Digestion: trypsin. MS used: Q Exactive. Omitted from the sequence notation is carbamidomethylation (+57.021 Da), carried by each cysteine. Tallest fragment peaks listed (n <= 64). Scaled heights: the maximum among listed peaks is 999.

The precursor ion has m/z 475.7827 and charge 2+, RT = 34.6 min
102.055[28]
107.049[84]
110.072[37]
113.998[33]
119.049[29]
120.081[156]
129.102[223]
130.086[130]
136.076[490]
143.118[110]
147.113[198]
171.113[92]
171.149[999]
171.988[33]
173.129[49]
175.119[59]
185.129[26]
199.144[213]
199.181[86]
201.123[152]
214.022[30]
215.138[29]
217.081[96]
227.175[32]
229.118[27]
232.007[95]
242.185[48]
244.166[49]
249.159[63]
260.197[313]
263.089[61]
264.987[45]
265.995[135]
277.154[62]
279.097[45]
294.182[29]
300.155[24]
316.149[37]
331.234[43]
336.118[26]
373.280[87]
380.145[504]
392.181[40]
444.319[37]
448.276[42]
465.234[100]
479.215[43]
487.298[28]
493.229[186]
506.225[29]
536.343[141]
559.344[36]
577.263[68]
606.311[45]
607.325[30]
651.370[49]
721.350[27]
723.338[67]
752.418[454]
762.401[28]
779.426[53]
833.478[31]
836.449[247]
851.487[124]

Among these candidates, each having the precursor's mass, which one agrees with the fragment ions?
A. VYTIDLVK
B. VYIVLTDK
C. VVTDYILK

Option C. b and y ion matches: 2 for A, 2 for B and 8 for C.

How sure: very strong, 99%
Marked peaks:
- y(1), 147.113
- y(2), 260.197
- y(3), 373.280
- y(4), 536.343
- y(5), 651.370
- y(6), 752.418
- y(7), 851.487
- b(2), 199.144
- y(1)-18, 129.102
- y(1)-17, 130.086
- y(2)-18, 242.185
- y(7)-18, 833.478
- a(2), 171.149
- int VT-28, 173.129
- int IL-28, 199.181
- int VT, 201.123
- int TD, 217.081
- int IL, 227.175
- int YI-28, 249.159
- int YI, 277.154
- int DY, 279.097
- int VTD, 316.149
- int TDY, 380.145
- int DYI, 392.181
- int VTDY, 479.215
- int TDYI, 493.229
- imm(Y), 136.076